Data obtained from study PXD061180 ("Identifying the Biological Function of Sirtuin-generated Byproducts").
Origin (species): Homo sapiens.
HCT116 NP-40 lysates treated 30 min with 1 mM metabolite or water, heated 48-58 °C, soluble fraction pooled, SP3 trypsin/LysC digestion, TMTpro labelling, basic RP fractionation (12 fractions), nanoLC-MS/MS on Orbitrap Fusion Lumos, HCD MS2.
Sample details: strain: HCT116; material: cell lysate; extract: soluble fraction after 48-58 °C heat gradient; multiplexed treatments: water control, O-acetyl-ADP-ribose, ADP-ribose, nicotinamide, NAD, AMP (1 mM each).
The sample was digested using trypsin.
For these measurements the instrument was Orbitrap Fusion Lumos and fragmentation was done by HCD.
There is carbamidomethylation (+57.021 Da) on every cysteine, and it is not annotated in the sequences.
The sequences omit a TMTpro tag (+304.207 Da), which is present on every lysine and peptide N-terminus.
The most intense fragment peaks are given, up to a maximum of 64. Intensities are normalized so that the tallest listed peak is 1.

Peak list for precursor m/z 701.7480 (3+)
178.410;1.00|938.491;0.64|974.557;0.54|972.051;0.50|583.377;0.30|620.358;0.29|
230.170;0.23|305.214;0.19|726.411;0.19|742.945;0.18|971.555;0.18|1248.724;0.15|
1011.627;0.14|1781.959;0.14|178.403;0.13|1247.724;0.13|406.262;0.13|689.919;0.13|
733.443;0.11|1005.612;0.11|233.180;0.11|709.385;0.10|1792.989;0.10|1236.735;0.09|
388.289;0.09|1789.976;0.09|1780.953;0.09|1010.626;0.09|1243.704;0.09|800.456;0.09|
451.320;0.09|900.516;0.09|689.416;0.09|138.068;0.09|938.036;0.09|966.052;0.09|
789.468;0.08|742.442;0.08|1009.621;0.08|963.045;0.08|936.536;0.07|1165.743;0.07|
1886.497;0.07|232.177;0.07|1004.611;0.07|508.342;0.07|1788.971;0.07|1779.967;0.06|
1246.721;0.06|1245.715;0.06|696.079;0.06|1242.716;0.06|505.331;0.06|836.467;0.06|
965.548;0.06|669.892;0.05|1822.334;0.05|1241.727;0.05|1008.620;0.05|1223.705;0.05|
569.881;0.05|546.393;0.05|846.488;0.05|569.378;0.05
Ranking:
* TVDLKPDW[+31.9898]GK (confidence 90%)
PTMs: dioxidation on W8
Elemental formula: C77[13C]21H158N16[15N]6O27
Monoisotopic mass: 2102.2193 Da
Precursor error: +1.3 ppm
Matched intensity: 30%
Bonds covered: 8 of 9
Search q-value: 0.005
Source protein: Stress-induced-phosphoprotein 1 (STIP1, P31948)
Protein positions: 64-73
Organism: Homo sapiens
Fragment assignments:
mz,ion
938.491,y5+
583.377,b5++
620.358,b3+
305.214,tag ion
726.411,y3+
406.262,b1+
689.919,b7++ 13C
733.443,b4+
709.385,y3-NH3+
451.320,y1+
689.416,b7++
742.442,y7++
1165.743,b5+
508.342,y2+
696.079,prec-NH3+++
505.331,b2+